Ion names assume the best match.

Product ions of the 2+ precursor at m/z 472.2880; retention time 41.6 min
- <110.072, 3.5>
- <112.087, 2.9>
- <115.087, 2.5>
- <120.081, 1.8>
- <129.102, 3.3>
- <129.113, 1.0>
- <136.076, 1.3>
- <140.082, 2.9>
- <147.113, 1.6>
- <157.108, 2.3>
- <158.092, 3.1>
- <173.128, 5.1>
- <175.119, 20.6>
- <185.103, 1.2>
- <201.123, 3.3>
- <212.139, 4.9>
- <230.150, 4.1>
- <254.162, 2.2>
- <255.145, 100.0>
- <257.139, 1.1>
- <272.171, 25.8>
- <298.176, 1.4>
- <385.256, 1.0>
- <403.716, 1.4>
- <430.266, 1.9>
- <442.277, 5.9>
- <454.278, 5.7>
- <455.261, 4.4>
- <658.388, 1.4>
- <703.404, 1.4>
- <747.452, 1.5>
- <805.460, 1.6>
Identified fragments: 175.119 is y1 +R | 272.171 is y2 +P | 747.452 is y7 | 157.108 is y1-H2O | 158.092 is y1-NH3 | 254.162 is y2-H2O | 255.145 is y2-NH3 | 112.087 is R-NH3 immonium | 129.113 is R immonium
Interpretation: VPPPPLAPR [weak] / KKSQSLPR [very weak]
Measured neutral mass: 942.561 Da

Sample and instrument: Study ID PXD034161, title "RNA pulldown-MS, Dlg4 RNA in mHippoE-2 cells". Organism: Mus musculus. Experimental condition: strain: mHippoE-2; material: hippocampal cell line lysate; extract: RNA pulldown, streptavidin-agarose, biotin elution. The proteins had been digested by trypsin. MS instrument: Q Exactive HF.